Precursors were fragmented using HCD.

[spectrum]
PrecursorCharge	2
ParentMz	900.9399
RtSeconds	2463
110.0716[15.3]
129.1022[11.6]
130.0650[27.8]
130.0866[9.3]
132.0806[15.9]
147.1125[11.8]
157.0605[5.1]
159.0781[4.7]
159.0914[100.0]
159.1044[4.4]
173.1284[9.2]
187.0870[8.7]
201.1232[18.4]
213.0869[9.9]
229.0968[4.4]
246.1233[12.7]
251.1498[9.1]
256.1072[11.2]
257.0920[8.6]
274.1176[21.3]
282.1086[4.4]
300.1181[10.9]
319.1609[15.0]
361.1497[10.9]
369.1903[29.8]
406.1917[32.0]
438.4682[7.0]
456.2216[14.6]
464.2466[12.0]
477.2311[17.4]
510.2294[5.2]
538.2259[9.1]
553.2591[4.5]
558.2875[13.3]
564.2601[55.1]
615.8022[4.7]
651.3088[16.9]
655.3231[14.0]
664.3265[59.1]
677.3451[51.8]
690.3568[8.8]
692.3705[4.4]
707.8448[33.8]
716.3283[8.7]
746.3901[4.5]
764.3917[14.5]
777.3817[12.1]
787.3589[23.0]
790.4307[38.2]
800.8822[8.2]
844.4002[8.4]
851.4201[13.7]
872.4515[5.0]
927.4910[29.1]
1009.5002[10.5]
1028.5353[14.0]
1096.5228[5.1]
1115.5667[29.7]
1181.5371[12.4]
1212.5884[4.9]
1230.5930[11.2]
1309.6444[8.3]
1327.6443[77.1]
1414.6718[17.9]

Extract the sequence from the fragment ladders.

The neutral mass of the precursor (m/z 900.9399, 2+) is 1799.865 Da.

The y series goes from the C-terminus, and its starting value is water plus a proton (19.018):
y1 147.1125: +128.0947 = K
y3 319.1609: +172.0484 = a gap that may be D + G (this step gives no order)
y4 406.1917: +87.0308 = S
y5 477.2311: +71.0394 = A
y6 564.2601: +87.0290 = S
y7 677.3451: +113.0850 = L/I
y8 790.4307: +113.0856 = L/I
y9 927.4910: +137.0603 = H
y10 1028.5353: +101.0443 = T
y11 1115.5667: +87.0314 = S
y12 1230.5930: +115.0263 = D
y13 1327.6443: +97.0513 = P
y14 1414.6718: +87.0275 = S
Subtract the last y ion from the whole peptide (MH+): 386.20 = a gap, left open

These steps get as far as <386.20>SPDSTHLLSAS<172.0484>K, leaving the gaps open. Each L may be isoleucine.

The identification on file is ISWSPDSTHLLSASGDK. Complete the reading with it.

The gap of 386.20 is ISW, calculated 386.195.
The gap of 172.0484 is GD, calculated 172.048.
Calculated mass 1799.869 Da; observed 1799.865 Da.

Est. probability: 99%
Peak labels: imm(H) 110.0716; y1-H2O 129.1022; y1-NH3 130.0866; y1 147.1125; imm(W) 159.0914; a2 173.1284; b2 201.1232; internal PD 213.0869; internal SW-CO 246.1233; internal HL 251.1498; internal SW-H2O 256.1072; internal SW 274.1176; internal SPD-H2O 282.1086; internal SPD 300.1181; y3 319.1609; internal SWS 361.1497; b3-H2O 369.1903; y4 406.1917; b4-H2O 456.2216; y9²⁺ 464.2466; y5 477.2311; internal PDSTH 538.2259; y11²⁺ 558.2875; y6 564.2601; y12²⁺ 615.8022; internal PDSTHL 651.3088; y13-H2O²⁺ 655.3231; y13²⁺ 664.3265; y7 677.3451; y14²⁺ 707.8448; y8 790.4307; y15²⁺ 800.8822; y16²⁺ 844.4002; y9 927.4910; y10 1028.5353; y11 1115.5667; y12-H2O 1212.5884; y12 1230.5930; y13-H2O 1309.6444; y13 1327.6443; y14 1414.6718